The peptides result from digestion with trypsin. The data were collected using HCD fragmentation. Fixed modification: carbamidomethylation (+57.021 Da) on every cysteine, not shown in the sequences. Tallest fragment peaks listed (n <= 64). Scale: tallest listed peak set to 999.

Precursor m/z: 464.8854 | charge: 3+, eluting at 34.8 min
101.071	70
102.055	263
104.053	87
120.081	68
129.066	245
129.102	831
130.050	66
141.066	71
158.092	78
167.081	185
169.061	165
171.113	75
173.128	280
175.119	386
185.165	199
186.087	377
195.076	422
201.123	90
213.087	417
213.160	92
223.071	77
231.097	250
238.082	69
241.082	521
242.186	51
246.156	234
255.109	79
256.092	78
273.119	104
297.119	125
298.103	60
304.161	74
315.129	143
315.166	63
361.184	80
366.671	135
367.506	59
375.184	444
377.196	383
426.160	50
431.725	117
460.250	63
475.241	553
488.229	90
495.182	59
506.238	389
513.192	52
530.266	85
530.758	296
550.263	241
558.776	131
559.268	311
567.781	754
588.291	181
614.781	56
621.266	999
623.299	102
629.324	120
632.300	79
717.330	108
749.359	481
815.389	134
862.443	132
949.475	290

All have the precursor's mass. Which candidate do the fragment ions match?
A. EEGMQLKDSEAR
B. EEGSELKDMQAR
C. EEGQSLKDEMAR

Answer: C
b and y ions that find a matching peak: 4 for A, 4 for B and 13 for C.

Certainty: firm
Assignments:
| m/z | ion |
|---|---|
| 175.119 | y1 |
| 246.156 | y2 |
| 377.196 | y3 |
| 506.238 | y4 |
| 621.266 | y5 |
| 749.359 | y6 |
| 375.184 | y6(2+) |
| 862.443 | y7 |
| 431.725 | y7(2+) |
| 949.475 | y8 |
| 475.241 | y8(2+) |
| 567.781 | y10(2+) |
| 632.300 | y11(2+) |
| 158.092 | y1-NH3 |
| 488.229 | y4-H2O |
| 366.671 | y6-NH3(2+) |
| 530.266 | y9-H2O(2+) |
| 530.758 | y9-NH3(2+) |
| 558.776 | y10-H2O(2+) |
| 559.268 | y10-NH3(2+) |
| 623.299 | y11-H2O(2+) |
| 241.082 | b2-H2O |
| 298.103 | b3-H2O |
| 426.160 | b4-H2O |
| 513.192 | b5-H2O |
| 102.055 | a1 |
| 231.097 | a2 |
| 173.128 | int SL-CO |
| 186.087 | int GQ |
| 201.123 | int SL |
| 242.186 | int LK |
| 255.109 | int GQS-H2O |
| 273.119 | int GQS |
| 297.119 | int EGQ-H2O |
| 315.129 | int EGQ |
| 101.071 | Imm-Q |
| 104.053 | Imm-M |